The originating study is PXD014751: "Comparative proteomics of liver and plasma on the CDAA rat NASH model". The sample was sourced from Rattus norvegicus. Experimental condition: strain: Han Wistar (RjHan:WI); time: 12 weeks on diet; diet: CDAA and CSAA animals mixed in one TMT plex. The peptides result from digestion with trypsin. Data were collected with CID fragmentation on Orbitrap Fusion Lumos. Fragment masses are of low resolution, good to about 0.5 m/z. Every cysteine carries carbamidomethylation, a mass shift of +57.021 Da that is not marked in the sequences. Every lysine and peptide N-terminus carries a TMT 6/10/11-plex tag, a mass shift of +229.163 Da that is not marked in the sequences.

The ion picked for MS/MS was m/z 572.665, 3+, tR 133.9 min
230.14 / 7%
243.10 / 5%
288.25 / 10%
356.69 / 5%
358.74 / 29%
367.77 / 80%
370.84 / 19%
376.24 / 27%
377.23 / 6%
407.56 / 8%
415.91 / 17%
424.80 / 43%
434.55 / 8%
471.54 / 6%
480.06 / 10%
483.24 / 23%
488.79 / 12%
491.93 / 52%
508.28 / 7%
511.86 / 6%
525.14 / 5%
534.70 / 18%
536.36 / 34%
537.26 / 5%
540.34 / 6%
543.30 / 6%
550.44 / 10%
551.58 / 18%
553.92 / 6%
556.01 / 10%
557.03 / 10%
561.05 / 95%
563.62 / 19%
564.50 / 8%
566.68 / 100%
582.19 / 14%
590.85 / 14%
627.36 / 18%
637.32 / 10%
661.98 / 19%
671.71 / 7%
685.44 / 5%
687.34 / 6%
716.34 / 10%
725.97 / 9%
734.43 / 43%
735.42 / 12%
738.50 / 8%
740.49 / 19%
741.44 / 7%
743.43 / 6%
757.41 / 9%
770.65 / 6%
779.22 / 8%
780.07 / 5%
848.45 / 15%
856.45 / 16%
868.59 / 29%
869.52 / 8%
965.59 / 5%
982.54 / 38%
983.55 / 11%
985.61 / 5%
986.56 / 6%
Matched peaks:
| m/z | ion |
|---|---|
| 367.77 | y4 2+ |
| 370.84 | b5 2+ |
| 376.24 | y1 |
| 377.23 | y1 M+1 |
| 415.91 | y5-H2O 2+ |
| 424.80 | y5 2+ |
| 488.79 | y6 2+ |
| 491.93 | b7 2+ |
| 536.36 | y2 |
| 537.26 | y2 M+1 |
| 540.34 | b8 2+ |
| 566.68 | prec-H2O 3+ |
| 590.85 | b9 2+ |
| 627.36 | b4 |
| 637.32 | y3 |
| 661.98 | b10-H2O 2+ |
| 685.44 | y10-H2O 2+ |
| 734.43 | y4 |
| 735.42 | y4 M+1 |
| 740.49 | b5 |
| 741.44 | b5 M+1 |
| 848.45 | y5 |
| 868.59 | b6 |
| 869.52 | b6 M+1 |
| 965.59 | b7-NH3 |
| 982.54 | b7 |
| 983.55 | b7 M+1 |
Top hit: VLQGLQNPTCK - 99%
Monoisotopic mass: 1714.9806 Da | Share of listed intensity explained: 60% | Bond coverage: 7 of 10 | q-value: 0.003 | Organism: Rattus norvegicus | Neutral mass: 1714.973 Da | Termini: one end was not made by the enzyme